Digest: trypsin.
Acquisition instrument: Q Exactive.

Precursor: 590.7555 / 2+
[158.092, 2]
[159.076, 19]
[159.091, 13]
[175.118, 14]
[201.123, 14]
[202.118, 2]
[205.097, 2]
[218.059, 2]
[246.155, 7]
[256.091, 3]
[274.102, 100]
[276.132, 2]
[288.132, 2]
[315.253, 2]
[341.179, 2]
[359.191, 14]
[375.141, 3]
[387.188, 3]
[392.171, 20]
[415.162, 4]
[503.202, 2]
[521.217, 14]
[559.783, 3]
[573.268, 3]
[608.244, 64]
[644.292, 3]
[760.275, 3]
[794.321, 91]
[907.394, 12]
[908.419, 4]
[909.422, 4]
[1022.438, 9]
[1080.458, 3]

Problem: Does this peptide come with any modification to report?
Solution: Yes, it carries carbamidomethylation on C9.

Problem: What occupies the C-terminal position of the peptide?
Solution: R, that is, arginine.

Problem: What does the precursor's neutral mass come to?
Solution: Take the m/z, subtract 1.00728, multiply what remains by 2, and you get 1179.496 Da.

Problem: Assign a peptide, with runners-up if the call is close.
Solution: TGDIWSEGC(cam)R (confident)

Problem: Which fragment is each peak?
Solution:
  175.12 y_1
  392.17 y_3
  521.22 y_4
  608.24 y_5
  794.32 y_6
  907.39 y_7
  1022.44 y_8
  159.08 b_2
  274.10 b_3
  387.19 b_4
  573.27 b_5
  158.09 y_1-NH3
  375.14 y_3-NH3
  503.20 y_4-H2O
  256.09 b_3-H2O
  359.19 a_4
  218.06 GC(cam) internal
  159.09 imm W

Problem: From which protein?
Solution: 3-isopropylmalate dehydrogenase (leuB, Q51375), residues 333 to 342.

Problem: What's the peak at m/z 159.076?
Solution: The m/z 159.076 peak is b_2, meaning the first 2 residues (TG), charge 1+.

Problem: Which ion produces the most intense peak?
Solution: At m/z 274.102 the ion is b_3, which denotes the first 3 residues (TGD), charge 1+.

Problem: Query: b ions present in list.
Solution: b2, b3, b4 and b5.